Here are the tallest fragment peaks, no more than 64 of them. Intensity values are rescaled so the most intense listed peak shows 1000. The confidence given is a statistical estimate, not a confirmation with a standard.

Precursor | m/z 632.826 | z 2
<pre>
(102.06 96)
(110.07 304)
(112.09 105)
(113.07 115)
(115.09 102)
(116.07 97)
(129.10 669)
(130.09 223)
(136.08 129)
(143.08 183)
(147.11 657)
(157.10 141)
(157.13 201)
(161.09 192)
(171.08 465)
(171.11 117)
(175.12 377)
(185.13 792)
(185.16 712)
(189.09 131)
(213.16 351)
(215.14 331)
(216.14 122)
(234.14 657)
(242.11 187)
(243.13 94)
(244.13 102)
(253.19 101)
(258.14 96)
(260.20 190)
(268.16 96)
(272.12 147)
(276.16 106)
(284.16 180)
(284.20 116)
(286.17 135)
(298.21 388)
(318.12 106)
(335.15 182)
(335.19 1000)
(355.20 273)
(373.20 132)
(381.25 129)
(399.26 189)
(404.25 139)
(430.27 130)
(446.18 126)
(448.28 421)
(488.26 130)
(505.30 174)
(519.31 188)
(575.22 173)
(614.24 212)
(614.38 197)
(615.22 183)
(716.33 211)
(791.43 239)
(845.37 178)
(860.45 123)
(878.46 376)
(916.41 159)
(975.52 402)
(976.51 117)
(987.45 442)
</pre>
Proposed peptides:
- TSTPSGTQTSGLK (99%)
Modifications: none; Monoisotopic mass: 1263.6307 Da; Source protein: Rhoptry-associated protein 1 (PF3D7_1410400, Q8ILZ1); Protein's organism: Plasmodium falciparum; Precursor neutral mass: 1263.637 Da
Fragment matches: 147.11 -> y1, 260.20 -> y2, 404.25 -> y4, 505.30 -> y5, 791.43 -> y8, 878.46 -> y9, 975.52 -> y10, 488.26 -> y10(2+), 189.09 -> b2, 129.10 -> y1-H2O, 130.09 -> y1-NH3, 860.45 -> y9-H2O, 171.08 -> b2-H2O, 272.12 -> b3-H2O, 161.09 -> a2, 242.11 -> int(PSG), 258.14 -> int(SGL)

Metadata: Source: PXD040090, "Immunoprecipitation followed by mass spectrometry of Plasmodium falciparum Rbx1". Sample organism: Plasmodium falciparum 3D7. Interaction partners of the Plasmodium falciparum RING-box protein Rbx1 were identified by Myc-Trap immunoprecipitation from parasites episomally expressing myc-tagged PfRbx1. Wild type D10 parasites processed the same way served as the control, with three experiments each. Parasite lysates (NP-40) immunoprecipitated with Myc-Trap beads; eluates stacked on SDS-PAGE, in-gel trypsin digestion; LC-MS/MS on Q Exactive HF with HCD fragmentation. The sample: genotype: episomal PfRbx1-myc expression; treatment: Myc-Trap immunoprecipitation; extract: anti-Myc immunoprecipitate eluate. Proteins were subjected to digestion with trypsin. The mass spectrometer used was Q Exactive HF, with HCD as the fragmentation method.